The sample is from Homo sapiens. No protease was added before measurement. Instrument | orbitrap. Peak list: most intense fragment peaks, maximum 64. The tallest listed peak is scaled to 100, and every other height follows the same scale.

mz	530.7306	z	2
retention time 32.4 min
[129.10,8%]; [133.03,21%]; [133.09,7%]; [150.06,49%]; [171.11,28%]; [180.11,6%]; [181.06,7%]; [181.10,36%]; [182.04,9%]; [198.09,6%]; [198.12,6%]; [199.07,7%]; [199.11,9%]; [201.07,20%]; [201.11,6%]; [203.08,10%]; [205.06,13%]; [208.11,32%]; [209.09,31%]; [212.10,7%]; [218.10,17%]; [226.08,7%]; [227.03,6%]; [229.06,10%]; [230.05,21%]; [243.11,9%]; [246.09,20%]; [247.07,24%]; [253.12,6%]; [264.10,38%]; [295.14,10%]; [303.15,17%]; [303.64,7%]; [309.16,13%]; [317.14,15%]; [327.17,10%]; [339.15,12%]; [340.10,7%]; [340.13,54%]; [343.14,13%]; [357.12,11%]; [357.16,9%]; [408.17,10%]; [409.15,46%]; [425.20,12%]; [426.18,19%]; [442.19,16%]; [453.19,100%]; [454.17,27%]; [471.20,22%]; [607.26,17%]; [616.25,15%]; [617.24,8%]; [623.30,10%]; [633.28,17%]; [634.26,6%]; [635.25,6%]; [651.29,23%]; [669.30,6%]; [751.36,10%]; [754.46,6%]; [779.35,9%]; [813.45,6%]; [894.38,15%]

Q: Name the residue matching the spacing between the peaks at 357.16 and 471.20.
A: The gap is 114.04, which matches asparagine (N), residue mass 114.04.

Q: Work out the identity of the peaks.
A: y1 +M at 150.06, y2 +N at 264.10, b3 +QPM at 357.16, b4 +N at 471.20, b6 +PT at 669.30, y2-H2O at 246.09, y2-NH3 at 247.07, b2-H2O at 208.11, b2-NH3 at 209.09, b3-H2O at 339.15, b3-NH3 at 340.13, b4-H2O at 453.19, b4-NH3 at 454.17, b6-H2O at 651.29, b7-H2O at 779.35, b8-NH3 at 894.38, a2 at 198.12, internal-PT-CO at 171.11, internal-PT-H2O at 181.10, internal-PT at 199.11, internal-NP at 212.10, internal-QN at 243.11, internal-PTQ-H2O at 309.16, internal-PTQ at 327.17, internal-PMN at 343.14

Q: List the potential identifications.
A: QPMNPTQNM (99%)

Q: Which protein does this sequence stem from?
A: Caprin-1 (CAPRIN1, Q14444), residues 393 to 401.

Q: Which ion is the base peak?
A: What appears at m/z 453.19 is b4-H2O, namely the first 4 residues (QPMN), charge 1+ after loss of water.

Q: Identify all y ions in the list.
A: y1 and y2.